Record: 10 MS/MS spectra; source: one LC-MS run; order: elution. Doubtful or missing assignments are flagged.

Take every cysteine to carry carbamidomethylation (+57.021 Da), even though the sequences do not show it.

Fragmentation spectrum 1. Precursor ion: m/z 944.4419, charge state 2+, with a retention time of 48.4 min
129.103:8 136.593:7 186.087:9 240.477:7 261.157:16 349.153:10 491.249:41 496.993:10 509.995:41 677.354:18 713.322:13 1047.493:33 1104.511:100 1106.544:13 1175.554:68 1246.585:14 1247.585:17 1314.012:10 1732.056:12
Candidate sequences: {"VGAN(deam)GQNAAGPSADSVTENK": 0.75, "VGANGQ(deam)NAAGPSADSVTENK": 0.10, "VGANGQN(deam)AAGPSADSVTENK": 0.05}
Interpreted peaks, assuming the first: {"a2": 129.103, "internal GQ": 186.087, "y2": 261.157, "y4": 491.249, "y6": 677.354, "b8": 713.322, "y10": 1047.493, "y11": 1104.511, "y12": 1175.554, "y13": 1246.585, "y13 M+1": 1247.585}

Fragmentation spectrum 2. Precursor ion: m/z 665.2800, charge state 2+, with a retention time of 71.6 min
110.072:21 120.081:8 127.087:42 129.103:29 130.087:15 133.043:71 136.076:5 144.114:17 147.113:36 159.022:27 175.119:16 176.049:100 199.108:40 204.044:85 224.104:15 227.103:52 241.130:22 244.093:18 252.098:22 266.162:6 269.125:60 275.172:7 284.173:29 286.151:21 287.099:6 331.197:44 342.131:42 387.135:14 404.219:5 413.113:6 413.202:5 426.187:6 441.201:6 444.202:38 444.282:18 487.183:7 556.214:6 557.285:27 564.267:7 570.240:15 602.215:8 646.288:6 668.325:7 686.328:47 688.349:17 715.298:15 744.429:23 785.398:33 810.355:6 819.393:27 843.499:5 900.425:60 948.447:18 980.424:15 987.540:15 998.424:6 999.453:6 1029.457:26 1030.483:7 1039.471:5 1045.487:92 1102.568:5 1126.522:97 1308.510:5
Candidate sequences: {"(carb)-CPEDVELCHK": 0.90}
Mods: carbamylation on the N-terminus | Molecular formula: C53H84N16O20S2 | Matched intensity: 51%
Interpreted peaks: {"imm H": 110.072, "y1-H2O": 129.103, "y1-NH3": 130.087, "imm C(cam)": 133.043, "y1": 147.113, "a1": 176.049, "b1": 204.044, "y2-H2O": 266.162, "y2": 284.173, "internal PED": 342.131, "internal PEDV": 441.201, "y3": 444.202, "y4": 557.285, "internal PEDVE": 570.240, "y5-H2O": 668.325, "y5": 686.328, "y6": 785.398, "y7": 900.425, "y8": 1029.457, "y9": 1126.522}

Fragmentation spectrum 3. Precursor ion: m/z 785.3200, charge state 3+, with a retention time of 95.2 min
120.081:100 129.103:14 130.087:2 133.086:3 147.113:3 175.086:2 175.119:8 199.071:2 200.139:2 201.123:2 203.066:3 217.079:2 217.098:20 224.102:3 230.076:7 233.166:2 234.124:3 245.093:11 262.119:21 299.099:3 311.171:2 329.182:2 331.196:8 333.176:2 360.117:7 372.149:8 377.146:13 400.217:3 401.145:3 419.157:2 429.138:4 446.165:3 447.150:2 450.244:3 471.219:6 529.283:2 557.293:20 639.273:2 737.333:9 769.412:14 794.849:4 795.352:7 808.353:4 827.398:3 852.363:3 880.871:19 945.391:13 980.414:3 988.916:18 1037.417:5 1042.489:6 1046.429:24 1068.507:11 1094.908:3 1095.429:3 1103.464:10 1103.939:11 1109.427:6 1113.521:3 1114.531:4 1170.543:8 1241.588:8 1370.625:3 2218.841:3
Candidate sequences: {"FNDSEGDDTEETEDYRQFR as its M+1 isotope": 0.90}
Mods: none | Molecular formula: C97H137N27O42 | Matched intensity: 59%
Interpreted peaks: {"imm F": 120.081, "y1": 175.119, "internal DS": 203.066, "internal ND": 230.076, "a2": 234.124, "b2-NH3": 245.093, "b2": 262.119, "b3-NH3": 360.117, "b3": 377.146, "b4-H2O": 446.165, "b4-NH3": 447.150, "y3": 450.244, "y11++": 737.333, "y5": 769.412, "y12++": 794.849, "y12++ M+1": 795.352, "y13++": 852.363, "y14++": 880.871, "y15++": 945.391, "y16++": 988.916, "y17-H2O++": 1037.417, "y17++": 1046.429, "y8": 1114.531}

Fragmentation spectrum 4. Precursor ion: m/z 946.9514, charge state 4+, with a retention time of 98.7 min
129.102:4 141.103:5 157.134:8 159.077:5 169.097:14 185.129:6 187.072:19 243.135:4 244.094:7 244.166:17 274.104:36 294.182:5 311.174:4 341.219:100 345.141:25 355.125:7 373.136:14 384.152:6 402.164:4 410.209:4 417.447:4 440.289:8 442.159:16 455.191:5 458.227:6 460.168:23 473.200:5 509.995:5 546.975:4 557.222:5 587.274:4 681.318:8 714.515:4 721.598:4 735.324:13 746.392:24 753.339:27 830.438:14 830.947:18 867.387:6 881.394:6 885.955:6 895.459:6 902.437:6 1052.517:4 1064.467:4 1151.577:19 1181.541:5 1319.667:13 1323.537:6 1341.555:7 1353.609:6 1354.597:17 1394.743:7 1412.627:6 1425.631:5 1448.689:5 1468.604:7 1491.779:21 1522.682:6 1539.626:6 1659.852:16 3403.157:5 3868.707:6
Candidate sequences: {"GEGESPPVNGTDEAAGATGDAIEPAPPSQGAEAKGEVPPK": 0.90}
Mods: none | Molecular formula: C159H250N44O63 | Matched intensity: 72%
Interpreted peaks: {"y1-H2O": 129.102, "internal PA-CO": 141.103, "internal AI-CO": 157.134, "a2": 159.077, "internal PA": 169.097, "internal AI": 185.129, "b2": 187.072, "internal IE": 243.135, "b3": 244.094, "y2": 244.166, "internal GES": 274.104, "internal PPV": 294.182, "internal PVN": 311.174, "y3": 341.219, "a4": 345.141, "b4-H2O": 355.125, "b4": 373.136, "y4": 440.289, "b5-H2O": 442.159, "b5": 460.168, "b6": 557.222, "b8-H2O": 735.324, "y15++": 746.392, "b8": 753.339, "y17++": 830.438, "y17++ M+1": 830.947, "b9": 867.387, "y18-H2O++": 885.955, "b14-NH3": 1323.537, "y14": 1394.743, "b16": 1468.604, "y15": 1491.779, "y17": 1659.852}

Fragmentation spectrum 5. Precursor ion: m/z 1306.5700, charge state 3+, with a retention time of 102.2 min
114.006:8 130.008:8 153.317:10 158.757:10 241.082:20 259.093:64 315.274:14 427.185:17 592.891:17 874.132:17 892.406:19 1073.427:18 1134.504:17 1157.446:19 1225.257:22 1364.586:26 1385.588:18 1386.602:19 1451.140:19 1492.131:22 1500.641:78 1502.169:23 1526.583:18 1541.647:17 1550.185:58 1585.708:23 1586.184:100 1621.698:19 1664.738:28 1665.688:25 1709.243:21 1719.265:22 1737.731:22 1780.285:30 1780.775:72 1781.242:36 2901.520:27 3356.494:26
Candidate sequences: {"EEVSGSSAAVTENADSDRISDEANSNFNQGTENEQSK as its M+1 isotope": 0.90}
Mods: none | Molecular formula: C154H242N48O72 | Matched intensity: 47%
Interpreted peaks: {"b2-H2O": 241.082, "b2": 259.093, "b4-H2O": 427.185, "y8": 892.406, "y10": 1134.504, "y25++": 1385.588, "y27-NH3++": 1492.131, "y27++": 1500.641, "b30++": 1541.647, "y28++": 1550.185, "y29++": 1585.708, "y31++": 1664.738, "y34++": 1780.285, "y34++ M+1": 1780.775}

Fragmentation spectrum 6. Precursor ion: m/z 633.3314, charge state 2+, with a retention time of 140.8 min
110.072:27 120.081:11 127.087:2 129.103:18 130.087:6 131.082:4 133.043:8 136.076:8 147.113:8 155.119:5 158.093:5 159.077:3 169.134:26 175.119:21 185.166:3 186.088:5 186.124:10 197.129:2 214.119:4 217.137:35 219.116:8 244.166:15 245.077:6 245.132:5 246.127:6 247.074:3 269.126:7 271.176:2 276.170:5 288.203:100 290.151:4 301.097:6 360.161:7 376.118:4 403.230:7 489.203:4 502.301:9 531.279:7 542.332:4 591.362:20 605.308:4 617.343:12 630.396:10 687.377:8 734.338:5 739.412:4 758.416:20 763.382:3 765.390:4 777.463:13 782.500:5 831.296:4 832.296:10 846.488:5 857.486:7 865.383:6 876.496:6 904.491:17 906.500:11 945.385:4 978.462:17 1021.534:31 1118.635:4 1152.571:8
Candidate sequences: {"IMDEFKVDIR": 0.99}
Mods: none | Molecular formula: C56H92N14O17S | Matched intensity: 48%
Interpreted peaks: {"imm F": 120.081, "y1-NH3": 158.093, "y1": 175.119, "a2": 217.137, "internal DE": 245.077, "b2": 245.132, "internal MD": 247.074, "y2-NH3": 271.176, "internal FK": 276.170, "y2": 288.203, "b3": 360.161, "internal MDE": 376.118, "y3": 403.230, "b4": 489.203, "y4": 502.301, "y5": 630.396, "y6": 777.463, "y7": 906.500, "b8": 978.462, "y8": 1021.534, "y9": 1152.571}

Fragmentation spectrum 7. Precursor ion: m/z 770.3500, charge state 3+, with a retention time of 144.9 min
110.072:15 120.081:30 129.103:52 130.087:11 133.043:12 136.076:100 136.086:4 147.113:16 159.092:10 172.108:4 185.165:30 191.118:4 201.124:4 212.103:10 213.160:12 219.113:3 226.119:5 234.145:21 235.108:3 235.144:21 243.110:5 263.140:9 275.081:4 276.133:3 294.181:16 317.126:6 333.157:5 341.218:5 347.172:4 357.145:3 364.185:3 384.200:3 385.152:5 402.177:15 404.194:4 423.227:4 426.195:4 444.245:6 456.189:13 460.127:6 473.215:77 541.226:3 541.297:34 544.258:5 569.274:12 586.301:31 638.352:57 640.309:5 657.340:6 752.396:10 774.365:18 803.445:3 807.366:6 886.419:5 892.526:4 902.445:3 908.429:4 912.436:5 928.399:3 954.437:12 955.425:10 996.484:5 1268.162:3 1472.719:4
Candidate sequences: {"YVTMVENAYYYCNPPPAEK": 0.99}
Mods: only the fixed ones | Molecular formula: C105H149N23O32S2 | Matched intensity: 42%
Interpreted peaks: {"y1-H2O": 129.103, "y1-NH3": 130.087, "imm C(cam)": 133.043, "imm Y": 136.076, "y1": 147.113, "a2": 235.144, "b2": 263.140, "b3": 364.185, "y4": 444.245, "y5": 541.297, "y6": 638.352, "y7": 752.396, "b8": 908.429, "y8": 912.436}

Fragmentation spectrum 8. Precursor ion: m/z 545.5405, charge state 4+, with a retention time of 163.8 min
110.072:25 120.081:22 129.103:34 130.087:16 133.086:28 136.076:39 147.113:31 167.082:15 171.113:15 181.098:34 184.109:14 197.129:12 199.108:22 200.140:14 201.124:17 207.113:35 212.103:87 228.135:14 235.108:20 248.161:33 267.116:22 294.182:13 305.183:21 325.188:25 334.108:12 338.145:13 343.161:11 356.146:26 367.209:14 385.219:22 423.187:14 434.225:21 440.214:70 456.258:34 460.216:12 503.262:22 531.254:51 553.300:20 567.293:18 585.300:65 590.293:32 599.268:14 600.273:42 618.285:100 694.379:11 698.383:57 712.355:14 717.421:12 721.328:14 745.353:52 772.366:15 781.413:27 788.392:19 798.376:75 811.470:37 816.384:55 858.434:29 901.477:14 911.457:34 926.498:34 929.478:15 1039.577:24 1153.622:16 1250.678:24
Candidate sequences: {"SRESASPTIPNLDLLEAHTK": 0.99}
Mods: none | Molecular formula: C93H155N27O33 | Matched intensity: 72%
Interpreted peaks: {"imm H": 110.072, "y1-H2O": 129.103, "y1-NH3": 130.087, "y1": 147.113, "internal PT-CO": 171.113, "internal PT-H2O": 181.098, "y3-H2O++": 184.109, "internal PT": 199.108, "internal NL-CO": 200.140, "internal PN": 212.103, "internal NL": 228.135, "y2": 248.161, "internal IPN": 325.188, "internal EAH": 338.145, "internal NLD": 343.161, "y3-H2O": 367.209, "y3": 385.219, "internal PNLD": 440.214, "y4": 456.258, "b4": 460.216, "a5": 503.262, "b5": 531.254, "internal PNLDL": 553.300, "y5-H2O": 567.293, "y5": 585.300, "a6": 590.293, "b6-H2O": 600.273, "b6": 618.285, "y6": 698.383, "a8": 788.392, "b8-H2O": 798.376, "y7": 811.470, "b8": 816.384, "a9": 901.477, "b9-H2O": 911.457, "y8": 926.498, "b9": 929.478, "y9": 1039.577, "y10": 1153.622, "y11": 1250.678}

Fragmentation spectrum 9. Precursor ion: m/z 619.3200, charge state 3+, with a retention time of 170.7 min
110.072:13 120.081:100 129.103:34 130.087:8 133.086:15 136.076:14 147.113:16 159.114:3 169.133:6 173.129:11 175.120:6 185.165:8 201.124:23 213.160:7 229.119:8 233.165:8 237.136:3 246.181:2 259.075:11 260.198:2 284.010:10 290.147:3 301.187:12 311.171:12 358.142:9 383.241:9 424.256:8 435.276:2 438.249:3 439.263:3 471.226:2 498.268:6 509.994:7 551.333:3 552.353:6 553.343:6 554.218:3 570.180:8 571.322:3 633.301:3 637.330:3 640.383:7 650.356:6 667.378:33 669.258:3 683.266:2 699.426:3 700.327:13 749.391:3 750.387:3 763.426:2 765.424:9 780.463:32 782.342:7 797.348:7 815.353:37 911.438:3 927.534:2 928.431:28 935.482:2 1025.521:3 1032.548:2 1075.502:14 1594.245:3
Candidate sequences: {"DLKPVNIFLDSDDHVK as its M+1 isotope": 0.90}
Mods: none | Molecular formula: C83H131N21O27 | Matched intensity: 65%
Interpreted peaks: {"imm H": 110.072, "imm F": 120.081, "y1-H2O": 129.103, "y1-NH3": 130.087, "y1": 147.113, "a2": 201.124, "b2": 229.119, "internal HV": 237.136, "y2": 246.181, "internal PVN": 311.171, "y3": 383.241, "internal PVNI": 424.256, "y4": 498.268, "internal PVNIF": 571.322, "b6-NH3": 650.356, "b6": 667.378, "y6": 700.327, "b7": 780.463, "y7-H2O": 797.348, "y7": 815.353, "b8": 927.534, "y8": 928.431, "y9": 1075.502}

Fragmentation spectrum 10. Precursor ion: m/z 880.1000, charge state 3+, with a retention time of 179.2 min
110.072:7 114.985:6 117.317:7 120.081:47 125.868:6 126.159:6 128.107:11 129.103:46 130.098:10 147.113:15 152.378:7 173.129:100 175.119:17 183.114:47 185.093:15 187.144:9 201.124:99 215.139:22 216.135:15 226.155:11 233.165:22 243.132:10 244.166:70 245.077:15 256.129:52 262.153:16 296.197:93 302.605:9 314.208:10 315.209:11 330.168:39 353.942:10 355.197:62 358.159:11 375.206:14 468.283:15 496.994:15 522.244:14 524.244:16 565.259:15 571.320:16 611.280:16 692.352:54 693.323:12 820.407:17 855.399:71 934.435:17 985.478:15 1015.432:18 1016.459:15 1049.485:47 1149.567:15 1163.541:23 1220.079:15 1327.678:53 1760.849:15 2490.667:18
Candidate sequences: {"VTLFSDSKPLGSEDIDNQGLM(ox)MPK": 0.90}
Mods: oxidation on M21 | Molecular formula: C113H184N28O40S2 | Matched intensity: 57%
Interpreted peaks: {"imm F": 120.081, "y1-H2O": 129.103, "y1": 147.113, "a2": 173.129, "b2-H2O": 183.114, "internal TL-CO": 187.144, "b2": 201.124, "internal TL": 215.139, "internal SK": 216.135, "y2-H2O": 226.155, "y2": 244.166, "internal ED": 245.077, "b3-H2O": 296.197, "b3": 314.208, "internal PLGS": 355.197, "internal EDI": 358.159, "y3": 375.206, "y4": 522.244, "y6": 692.352, "y7": 820.407, "y9-CH4SO": 985.478, "y9": 1049.485}

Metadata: The material is from Homo sapiens. Digestion: trypsin. Fragmentation | HCD.